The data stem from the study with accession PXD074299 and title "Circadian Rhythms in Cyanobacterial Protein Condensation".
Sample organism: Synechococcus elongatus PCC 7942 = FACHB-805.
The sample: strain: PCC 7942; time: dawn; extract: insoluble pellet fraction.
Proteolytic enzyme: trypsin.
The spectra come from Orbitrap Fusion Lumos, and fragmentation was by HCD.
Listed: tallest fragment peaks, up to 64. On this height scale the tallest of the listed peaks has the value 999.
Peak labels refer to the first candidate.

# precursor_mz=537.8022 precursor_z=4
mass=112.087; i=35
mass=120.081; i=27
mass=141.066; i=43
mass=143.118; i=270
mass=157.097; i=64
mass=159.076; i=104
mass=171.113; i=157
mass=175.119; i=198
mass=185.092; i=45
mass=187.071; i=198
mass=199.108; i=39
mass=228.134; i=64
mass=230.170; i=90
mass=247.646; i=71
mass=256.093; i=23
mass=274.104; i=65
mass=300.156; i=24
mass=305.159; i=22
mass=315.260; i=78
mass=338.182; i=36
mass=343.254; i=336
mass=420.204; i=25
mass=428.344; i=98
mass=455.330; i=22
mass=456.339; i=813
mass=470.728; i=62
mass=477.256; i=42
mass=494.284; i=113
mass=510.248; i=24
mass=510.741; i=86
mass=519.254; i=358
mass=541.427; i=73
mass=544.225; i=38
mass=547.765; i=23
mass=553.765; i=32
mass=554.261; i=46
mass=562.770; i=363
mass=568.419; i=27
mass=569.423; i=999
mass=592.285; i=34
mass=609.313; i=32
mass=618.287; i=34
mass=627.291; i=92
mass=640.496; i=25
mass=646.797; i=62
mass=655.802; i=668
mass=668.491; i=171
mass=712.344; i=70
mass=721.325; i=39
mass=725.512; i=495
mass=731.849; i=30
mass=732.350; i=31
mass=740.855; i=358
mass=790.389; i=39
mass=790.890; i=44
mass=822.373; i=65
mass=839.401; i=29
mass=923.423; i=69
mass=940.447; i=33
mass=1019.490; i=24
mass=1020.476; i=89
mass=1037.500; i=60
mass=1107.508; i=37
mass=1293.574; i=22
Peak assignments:
mz,ion
175.119,y(1) +R
494.284,y(3) +YR
247.646,y(3)^2
609.313,y(4) +D
305.159,y(4)^2
839.401,y(6) +TE
420.204,y(6)^2
940.447,y(7) +T
470.728,y(7)^2
1037.500,y(8) +P
519.254,y(8)^2
562.770,y(9)^2 +S
627.291,y(10)^2 +E
655.802,y(11)^2 +G
712.344,y(12)^2 +L
740.855,y(13)^2 +G
790.389,y(14)^2 +V
343.254,b(1) +(+229.16)-L
456.339,b(2) +I
569.423,b(3) +L
668.491,b(4) +V
725.512,b(5) +G
477.256,y(3)-17
592.285,y(4)-17
721.325,y(5)-17
822.373,y(6)-17
923.423,y(7)-17
1019.490,y(8)-18
1020.476,y(8)-17
510.248,y(8)-18^2
510.741,y(8)-17^2
1107.508,y(9)-17
553.765,y(9)-18^2
554.261,y(9)-17^2
618.287,y(10)-18^2
1293.574,y(11)-17
646.797,y(11)-18^2
731.849,y(13)-18^2
315.260,a(1)
428.344,a(2)
541.427,a(3)
640.496,a(4)
143.118,internal GL-28
157.097,internal VG
159.076,internal GE-28
171.113,internal GL
185.092,internal SP
187.071,internal GE
199.108,internal PT
228.134,internal GLG
256.093,internal GES-18
274.104,internal GES
300.156,internal LGE
544.225,internal PTTED
112.087,immonium R-17
230.170,whole tag
732.350,y(13)-18^2 13C
790.890,y(14)^2 13C
Candidate: (+229.16)-LILVGLGESPTTEDYRR - 99%
Modifications: a TMT 6/10/11-plex tag on the N-terminus | Elemental formula: C92[13C]4H159N24[15N]O30 | Monoisotopic mass: 2147.1789 Da | Precursor error: +0.4 ppm | Bonds covered: 14 of 16